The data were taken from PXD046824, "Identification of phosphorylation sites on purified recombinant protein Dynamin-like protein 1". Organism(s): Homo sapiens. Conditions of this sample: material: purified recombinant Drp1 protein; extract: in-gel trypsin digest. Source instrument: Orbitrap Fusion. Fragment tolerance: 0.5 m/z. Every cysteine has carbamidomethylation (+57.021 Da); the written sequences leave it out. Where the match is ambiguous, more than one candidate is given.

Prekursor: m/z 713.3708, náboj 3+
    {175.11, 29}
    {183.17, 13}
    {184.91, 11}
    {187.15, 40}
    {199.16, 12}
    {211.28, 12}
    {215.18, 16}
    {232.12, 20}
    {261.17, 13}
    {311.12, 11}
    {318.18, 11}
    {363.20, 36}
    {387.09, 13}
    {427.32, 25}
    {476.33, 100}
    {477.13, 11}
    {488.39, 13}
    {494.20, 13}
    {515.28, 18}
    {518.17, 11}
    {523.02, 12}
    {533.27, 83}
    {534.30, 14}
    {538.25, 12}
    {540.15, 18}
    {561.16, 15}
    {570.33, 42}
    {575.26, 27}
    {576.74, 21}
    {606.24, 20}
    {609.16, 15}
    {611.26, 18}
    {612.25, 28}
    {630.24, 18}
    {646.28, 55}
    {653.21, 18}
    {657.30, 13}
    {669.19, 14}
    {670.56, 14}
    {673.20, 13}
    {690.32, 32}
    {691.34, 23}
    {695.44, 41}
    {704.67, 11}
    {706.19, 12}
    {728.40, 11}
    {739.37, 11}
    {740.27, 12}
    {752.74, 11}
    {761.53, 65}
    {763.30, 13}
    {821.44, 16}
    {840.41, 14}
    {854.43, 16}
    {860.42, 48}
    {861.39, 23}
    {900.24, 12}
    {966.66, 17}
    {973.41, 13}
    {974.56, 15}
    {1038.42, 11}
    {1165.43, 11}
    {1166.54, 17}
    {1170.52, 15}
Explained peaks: b8^2 = 476.33, y5 = 533.27, y7 = 761.53, y6 = 646.28, y8 = 860.42, y8 M+1 = 861.39, y5-18 = 515.28, a5 = 611.26, b2 = 261.17, y9 = 973.41, y10^2 = 538.25, b7-98 = 739.37, b10 = 1165.43
Top hit: IFS[+79.9663]PNVVNLTLVDLPGMTK, probability 0.55; IFSPNVVNLT[+79.9663]LVDLPGMTK, probability 0.45
The peaks do not settle the modification site.
From protein: Dynamin-1-like protein (DNM1L, O00429)
Position in protein: 134-152
Protein's organism: Homo sapiens
Observed mass: 2137.091 Da